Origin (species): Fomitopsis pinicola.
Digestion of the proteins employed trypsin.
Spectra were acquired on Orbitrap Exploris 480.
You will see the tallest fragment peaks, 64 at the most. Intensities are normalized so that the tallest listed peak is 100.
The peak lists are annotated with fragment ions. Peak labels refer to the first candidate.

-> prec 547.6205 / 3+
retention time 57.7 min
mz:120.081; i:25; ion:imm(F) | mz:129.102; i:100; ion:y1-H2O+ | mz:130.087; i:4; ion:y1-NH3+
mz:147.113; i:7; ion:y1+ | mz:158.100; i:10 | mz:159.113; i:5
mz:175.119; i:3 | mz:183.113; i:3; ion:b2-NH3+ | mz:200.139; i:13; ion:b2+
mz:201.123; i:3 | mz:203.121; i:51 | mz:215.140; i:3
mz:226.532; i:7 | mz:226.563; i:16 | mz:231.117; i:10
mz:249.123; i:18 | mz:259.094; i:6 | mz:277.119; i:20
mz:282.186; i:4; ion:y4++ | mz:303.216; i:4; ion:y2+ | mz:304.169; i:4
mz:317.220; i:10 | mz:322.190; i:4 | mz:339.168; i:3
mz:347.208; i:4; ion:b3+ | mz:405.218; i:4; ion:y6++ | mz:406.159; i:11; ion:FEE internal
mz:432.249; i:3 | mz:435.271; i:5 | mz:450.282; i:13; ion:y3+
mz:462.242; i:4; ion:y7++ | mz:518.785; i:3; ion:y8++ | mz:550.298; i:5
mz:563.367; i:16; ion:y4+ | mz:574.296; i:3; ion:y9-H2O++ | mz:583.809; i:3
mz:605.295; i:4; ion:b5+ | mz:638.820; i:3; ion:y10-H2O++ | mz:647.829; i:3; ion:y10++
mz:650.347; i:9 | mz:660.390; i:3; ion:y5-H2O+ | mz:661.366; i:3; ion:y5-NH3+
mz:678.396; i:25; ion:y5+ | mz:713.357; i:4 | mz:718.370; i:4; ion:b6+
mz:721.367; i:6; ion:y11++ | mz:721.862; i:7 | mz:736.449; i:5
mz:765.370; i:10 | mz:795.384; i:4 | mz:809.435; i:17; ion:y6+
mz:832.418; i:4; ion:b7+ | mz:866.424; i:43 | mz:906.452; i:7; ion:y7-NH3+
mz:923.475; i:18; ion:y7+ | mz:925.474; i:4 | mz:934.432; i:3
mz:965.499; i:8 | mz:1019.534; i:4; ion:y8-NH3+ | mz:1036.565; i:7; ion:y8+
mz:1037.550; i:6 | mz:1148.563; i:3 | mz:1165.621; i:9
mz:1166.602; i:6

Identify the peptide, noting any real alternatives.
AKFEELNMDLFRK
Confidence in the match: very strong

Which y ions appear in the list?
y1, y2, y3, y4, y5, y6, y7, y8, y10 and y11.

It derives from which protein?
non-chaperonin molecular chaperone ATPase (DAEQUDRAFT_729877, A0A165NBA2, Daedalea quercina), residues 343 to 355 (shared; other genes: 1).

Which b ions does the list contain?
b2, b3, b5, b6 and b7.